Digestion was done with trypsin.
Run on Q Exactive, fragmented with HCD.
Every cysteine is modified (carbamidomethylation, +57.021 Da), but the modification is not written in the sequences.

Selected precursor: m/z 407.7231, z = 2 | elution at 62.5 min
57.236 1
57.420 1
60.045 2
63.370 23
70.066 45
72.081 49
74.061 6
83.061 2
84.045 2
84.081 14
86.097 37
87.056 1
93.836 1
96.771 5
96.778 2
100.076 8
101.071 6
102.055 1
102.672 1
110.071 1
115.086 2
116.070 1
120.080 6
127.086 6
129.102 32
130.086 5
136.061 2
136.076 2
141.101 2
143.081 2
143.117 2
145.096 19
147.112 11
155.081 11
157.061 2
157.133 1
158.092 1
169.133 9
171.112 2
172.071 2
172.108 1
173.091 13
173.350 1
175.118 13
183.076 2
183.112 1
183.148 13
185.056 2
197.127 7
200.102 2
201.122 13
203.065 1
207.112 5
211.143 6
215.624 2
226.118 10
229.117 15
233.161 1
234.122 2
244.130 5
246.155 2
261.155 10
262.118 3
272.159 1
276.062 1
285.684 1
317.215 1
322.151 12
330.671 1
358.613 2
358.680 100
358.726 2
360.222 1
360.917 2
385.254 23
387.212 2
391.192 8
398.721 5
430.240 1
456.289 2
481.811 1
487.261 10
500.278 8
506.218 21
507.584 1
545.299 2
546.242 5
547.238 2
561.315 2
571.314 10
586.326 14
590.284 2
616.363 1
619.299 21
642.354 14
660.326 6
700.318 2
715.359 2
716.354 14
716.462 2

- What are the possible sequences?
  VEVGPGTR
Probability correct: 0.90
Alternative assignments: -

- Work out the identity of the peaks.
  175.118: y1
430.240: y4
215.624: y4++
487.261: y5
586.326: y6
229.117: b2
158.092: y1-NH3
207.112: y4-NH3++
201.122: a2
398.721: prec-H2O++
70.066: imm P
72.081: imm V
74.061: imm T
84.045: imm E-H2O
102.055: imm E

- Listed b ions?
  b2.

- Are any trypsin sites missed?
  It has none.